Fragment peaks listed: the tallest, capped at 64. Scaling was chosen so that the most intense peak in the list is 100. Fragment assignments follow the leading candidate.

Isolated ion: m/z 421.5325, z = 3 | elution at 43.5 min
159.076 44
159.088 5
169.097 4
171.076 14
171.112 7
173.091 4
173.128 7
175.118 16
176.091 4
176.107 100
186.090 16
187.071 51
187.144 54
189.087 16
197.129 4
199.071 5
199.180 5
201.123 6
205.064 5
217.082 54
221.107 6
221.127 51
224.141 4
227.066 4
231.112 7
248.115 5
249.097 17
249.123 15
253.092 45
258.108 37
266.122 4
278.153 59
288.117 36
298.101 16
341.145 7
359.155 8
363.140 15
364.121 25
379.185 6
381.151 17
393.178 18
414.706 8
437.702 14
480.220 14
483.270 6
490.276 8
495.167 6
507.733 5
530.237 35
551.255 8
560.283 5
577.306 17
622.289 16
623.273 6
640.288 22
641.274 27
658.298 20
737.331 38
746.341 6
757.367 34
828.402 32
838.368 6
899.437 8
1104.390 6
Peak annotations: 278.153 (y2); 221.127 (a2); 258.108 (internal DAA); 288.117 (internal TDA); 530.237 (y4); 757.367 (y6); 828.402 (y7); 641.274 (y5-NH3); 640.288 (y5-H2O); 658.298 (y5); 393.178 (y3); 381.151 (internal QHD); 249.123 (b2); 480.220 (internal VQHD); 359.155 (internal TDAA); 414.706 (y7++); 899.437 (y8); 231.112 (b2-H2O); 379.185 (y6++); 507.733 (y9++)
Peptide matches:
1) FTDAAVQHDMK, very strong, 99%
Modifications: none
Molecular formula: C54H83N15O18S
Calculated monoisotopic mass: 1261.5761 Da
Error: -0.4 ppm
Intensity explained: 39%
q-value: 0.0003
Neutral mass: 1261.576 Da
Residues whose order the peaks leave open: F1-T2, M10-K11

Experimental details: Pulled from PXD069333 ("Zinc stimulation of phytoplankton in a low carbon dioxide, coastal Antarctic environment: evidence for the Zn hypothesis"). Proteins were digested with trypsin. Acquisition was done on Orbitrap Fusion.